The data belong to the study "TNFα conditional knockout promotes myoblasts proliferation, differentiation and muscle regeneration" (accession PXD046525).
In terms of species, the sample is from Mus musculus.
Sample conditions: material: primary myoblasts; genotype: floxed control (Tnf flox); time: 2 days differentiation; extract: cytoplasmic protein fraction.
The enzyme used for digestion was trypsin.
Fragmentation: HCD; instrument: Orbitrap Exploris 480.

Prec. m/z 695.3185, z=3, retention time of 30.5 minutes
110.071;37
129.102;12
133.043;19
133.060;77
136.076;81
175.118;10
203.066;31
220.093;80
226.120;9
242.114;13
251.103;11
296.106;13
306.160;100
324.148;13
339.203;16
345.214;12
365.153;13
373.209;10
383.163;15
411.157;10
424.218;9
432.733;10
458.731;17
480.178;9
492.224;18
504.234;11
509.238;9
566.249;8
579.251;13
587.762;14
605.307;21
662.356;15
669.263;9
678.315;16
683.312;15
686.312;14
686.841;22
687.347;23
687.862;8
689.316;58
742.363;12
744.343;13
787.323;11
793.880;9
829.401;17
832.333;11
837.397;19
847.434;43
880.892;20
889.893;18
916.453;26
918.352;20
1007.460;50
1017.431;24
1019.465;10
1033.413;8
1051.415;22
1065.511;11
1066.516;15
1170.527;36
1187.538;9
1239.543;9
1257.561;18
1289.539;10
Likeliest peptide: ESGHSVVVDSEESHLADMR
Assignment confidence: 99%
Modified residues: none
Monoisotopic mass: 2082.9276 Da
Cleavages seen: 11 of 18
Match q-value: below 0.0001
Fragment assignments: 306.160 [y2], 689.316 [precursor-H2O^3], 110.071 [immonium H], 605.307 [y5], 880.892 [b17-H2O^2], 837.397 [y15^2], 889.893 [b17^2], 492.224 [y4], 829.401 [y7], 678.315 [b7-H2O], 587.762 [y10^2], 744.343 [y13^2], 579.251 [b6-H2O], 742.363 [y6], 1289.539 [y11], 175.118 [y1], 411.157 [b4], 793.880 [y14^2], 480.178 [b5-H2O]
Apparently also in the isolation window: LPQPPEGQC(cam)YSN (2+, m/z 695.31): 133.060 [y1], 220.093 [y2], 339.203 [b3], 847.434 [b8], 1007.460 [b9], 1051.415 [y9], 1170.527 [b10], 1257.561 [b11]